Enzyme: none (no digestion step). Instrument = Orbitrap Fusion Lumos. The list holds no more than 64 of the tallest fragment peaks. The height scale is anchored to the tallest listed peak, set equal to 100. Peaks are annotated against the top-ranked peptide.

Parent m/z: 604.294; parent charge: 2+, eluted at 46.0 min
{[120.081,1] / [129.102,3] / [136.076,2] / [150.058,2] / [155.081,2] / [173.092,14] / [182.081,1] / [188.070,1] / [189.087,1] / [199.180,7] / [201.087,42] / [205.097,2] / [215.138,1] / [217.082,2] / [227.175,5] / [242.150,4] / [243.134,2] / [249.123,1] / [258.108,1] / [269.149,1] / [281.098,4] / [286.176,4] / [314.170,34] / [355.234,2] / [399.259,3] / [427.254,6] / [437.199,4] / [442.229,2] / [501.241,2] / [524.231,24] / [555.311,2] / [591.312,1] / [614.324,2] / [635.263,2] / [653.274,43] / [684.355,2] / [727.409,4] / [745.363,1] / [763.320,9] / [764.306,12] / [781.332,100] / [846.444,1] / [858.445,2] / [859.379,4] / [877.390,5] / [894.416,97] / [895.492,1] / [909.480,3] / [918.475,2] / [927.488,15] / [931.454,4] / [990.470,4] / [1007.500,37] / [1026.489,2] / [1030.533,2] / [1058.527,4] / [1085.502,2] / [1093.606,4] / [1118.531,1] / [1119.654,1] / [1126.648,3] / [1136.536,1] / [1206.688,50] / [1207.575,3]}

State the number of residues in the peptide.
10 residues.

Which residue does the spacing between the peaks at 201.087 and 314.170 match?
Taking the difference yields 113.083, in agreement with leucine or isoleucine (L/I), residue mass 113.084.

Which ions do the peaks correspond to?
781.33 (y6) | 894.42 (y7) | 653.27 (y5) | 201.09 (b2) | 1007.50 (y8) | 314.17 (b3) | 524.23 (y4) | 927.49 (b8) | 173.09 (a2) | 764.31 (y6-17) | 763.32 (y6-18) | 199.18 (int. IL-28) | 427.25 (b4) | 227.18 (int. IL) | 877.39 (y7-17) | 1058.53 (b9) | 437.20 (y3) | 990.47 (y8-17) | 281.10 (y2) | 242.15 (int. LQ) | 286.18 (a3) | 1207.58 (prec) | 399.26 (a4) | 909.48 (b8-18) | 150.06 (y1) | 635.26 (y5-18) | 355.23 (int. ILQ) | 1030.53 (a9) | 555.31 (b5) | 217.08 (int. ES) | 684.36 (b6) | 243.13 (int. EI) | 501.24 (int. QESR) | 1118.53 (y9-18) | 215.14 (int. EI-28) | 258.11 (int. QE) | 1136.54 (y9) | 189.09 (int. ES-28)

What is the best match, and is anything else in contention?
AEILQESRMM (very high)